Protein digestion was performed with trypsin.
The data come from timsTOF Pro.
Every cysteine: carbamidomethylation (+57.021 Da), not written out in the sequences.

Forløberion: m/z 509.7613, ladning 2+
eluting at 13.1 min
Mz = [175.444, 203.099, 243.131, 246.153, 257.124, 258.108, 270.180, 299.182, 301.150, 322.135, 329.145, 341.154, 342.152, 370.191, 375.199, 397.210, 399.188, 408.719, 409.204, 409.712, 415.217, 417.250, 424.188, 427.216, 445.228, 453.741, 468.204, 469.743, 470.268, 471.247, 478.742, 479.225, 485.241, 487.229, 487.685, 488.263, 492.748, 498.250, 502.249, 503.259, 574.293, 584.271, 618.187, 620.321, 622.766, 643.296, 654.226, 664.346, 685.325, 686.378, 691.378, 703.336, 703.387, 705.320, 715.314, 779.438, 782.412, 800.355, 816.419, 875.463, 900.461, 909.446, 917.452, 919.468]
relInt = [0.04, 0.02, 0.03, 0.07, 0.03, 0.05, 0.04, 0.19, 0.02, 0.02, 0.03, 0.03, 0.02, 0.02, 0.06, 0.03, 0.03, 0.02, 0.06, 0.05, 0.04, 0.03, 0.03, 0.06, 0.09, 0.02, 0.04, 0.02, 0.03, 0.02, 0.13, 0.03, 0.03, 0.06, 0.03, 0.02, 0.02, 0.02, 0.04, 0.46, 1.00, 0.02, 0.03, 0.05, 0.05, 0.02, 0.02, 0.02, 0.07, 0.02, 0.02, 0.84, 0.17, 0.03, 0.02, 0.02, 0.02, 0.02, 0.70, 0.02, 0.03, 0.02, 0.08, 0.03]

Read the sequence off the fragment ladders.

The precursor's neutral mass is 1017.508 Da, given m/z 509.7613 and charge 2+.

y ladder from the C-terminus, baseline water + proton = 19.018:
y2 246.153: +227.135 = a gap (could be A + R, or L/I + N, or Q + V, in either order)
y3 375.199: +129.046 = E
y(n) 503.259: +128.060 = a gap (could be Q, or A + G, in either order)
y(n) 574.293: +71.034 = A
y(n) 703.336: +129.043 = E
y(n) 816.419: +113.083 = L/I
y(n) 917.452: +101.033 = T
Taking the last y ion from MH+ leaves 101.06 = T

Stepping through the b ions from the N-terminus, beginning from a proton (1.007):
b2 203.099: +202.092 = a gap (could be A + M, or T + T, in either order)
b4 445.228: +242.129 = a gap (could be E + L/I, or K + N, in either order)

The steps fix TTLEA<128.060>E<227.135>, where a mass stands for residues that they leave open. L = Leu or Ile.

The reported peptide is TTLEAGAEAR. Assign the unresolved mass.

GA accounts for the 128.060 gap (calc. 128.059).
AR accounts for the 227.135 gap (calc. 227.138).
Total: 1017.509 Da calculated, 1017.508 Da from the precursor.

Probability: 99%
Explained peaks: y(2) +AR (246.153) | y(3) +E (375.199) | y(5) +GA (503.259) | y(6) +A (574.293) | y(7) +E (703.336) | y(8) +L (816.419) | y(8)^2+ (408.719) | y(9) +T (917.452) | b(2) +TT (203.099) | b(4) +LE (445.228) | y(5)-H2O (485.241) | y(5)-H2O^2+ (243.131) | y(7)-H2O (685.325) | b(4)-H2O (427.216) | b(5)-H2O (498.250) | int EAG (258.108) | int EAGA (329.145) | int TLEA (415.217)